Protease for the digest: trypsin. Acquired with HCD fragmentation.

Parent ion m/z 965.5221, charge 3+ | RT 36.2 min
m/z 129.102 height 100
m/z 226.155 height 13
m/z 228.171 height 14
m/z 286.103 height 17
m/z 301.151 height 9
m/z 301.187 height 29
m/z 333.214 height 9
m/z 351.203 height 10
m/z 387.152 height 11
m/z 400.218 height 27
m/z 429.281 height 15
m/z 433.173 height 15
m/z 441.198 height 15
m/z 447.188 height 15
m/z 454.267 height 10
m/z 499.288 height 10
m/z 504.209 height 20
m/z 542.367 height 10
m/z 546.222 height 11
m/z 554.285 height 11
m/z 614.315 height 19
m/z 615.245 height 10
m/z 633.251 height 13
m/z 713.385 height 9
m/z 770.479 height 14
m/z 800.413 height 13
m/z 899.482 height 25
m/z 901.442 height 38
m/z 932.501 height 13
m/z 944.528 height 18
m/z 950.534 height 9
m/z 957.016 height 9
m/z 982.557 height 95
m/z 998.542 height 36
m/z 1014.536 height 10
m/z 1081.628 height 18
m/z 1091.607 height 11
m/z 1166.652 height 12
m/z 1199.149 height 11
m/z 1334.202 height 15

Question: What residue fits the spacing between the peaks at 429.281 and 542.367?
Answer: Gap 113.086: leucine or isoleucine (L/I), residue mass 113.084.

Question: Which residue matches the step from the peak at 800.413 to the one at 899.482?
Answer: Subtraction gives 99.069, which matches the residue mass of valine (V) (99.068).

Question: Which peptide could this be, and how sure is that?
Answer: VKGDVDVSVPKVEGEM[+15.9949]KVPDVEIKGPK
Est. probability: 0.99
Lower-ranked matches: none

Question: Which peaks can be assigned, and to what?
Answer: 301.187 -> y3, 429.281 -> y4, 542.367 -> y5, 770.479 -> y7, 982.557 -> y9, 1081.628 -> y10, 998.542 -> y18²⁺, 1334.202 -> y25²⁺, 932.501 -> y26³⁺, 228.171 -> b2, 400.218 -> b4, 499.288 -> b5, 614.315 -> b6, 713.385 -> b7, 800.413 -> b8, 899.482 -> b9, 957.016 -> b18²⁺, 129.102 -> y1-H2O, 226.155 -> y2-H2O, 301.151 -> internal KGD, 387.152 -> internal GDVD, 441.198 -> internal PDVE, 454.267 -> internal PKVE, 554.285 -> internal PDVEI